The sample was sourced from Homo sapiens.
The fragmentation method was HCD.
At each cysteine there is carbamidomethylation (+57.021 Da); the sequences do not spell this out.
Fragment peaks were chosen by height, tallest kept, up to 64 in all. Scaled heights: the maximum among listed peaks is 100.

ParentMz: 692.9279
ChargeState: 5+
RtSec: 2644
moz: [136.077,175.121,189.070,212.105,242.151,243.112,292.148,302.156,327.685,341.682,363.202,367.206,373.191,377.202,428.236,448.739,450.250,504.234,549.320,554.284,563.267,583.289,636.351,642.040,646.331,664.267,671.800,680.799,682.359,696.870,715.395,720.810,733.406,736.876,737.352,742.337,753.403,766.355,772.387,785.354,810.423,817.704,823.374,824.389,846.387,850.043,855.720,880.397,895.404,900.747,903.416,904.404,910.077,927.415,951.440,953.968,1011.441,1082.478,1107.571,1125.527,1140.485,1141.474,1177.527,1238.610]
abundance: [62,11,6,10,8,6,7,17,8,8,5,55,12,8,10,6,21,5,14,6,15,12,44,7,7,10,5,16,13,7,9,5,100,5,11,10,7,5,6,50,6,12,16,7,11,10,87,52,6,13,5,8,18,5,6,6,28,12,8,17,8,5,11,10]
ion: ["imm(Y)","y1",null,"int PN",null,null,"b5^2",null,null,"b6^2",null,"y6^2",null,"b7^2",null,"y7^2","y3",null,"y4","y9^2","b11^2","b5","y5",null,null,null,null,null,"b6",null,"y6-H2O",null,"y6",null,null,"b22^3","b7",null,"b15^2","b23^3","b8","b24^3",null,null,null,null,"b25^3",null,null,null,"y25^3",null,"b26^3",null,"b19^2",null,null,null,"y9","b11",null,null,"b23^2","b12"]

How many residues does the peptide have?
Residue count: 32.

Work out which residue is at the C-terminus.
Arginine (R).

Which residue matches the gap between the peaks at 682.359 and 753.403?
The gap comes to 71.044. The residue that fits is alanine (A), residue mass 71.037.

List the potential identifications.
- PAREEVAGAEDLPHAGGEDHGEEPNYPSVFQR (prob. 0.99)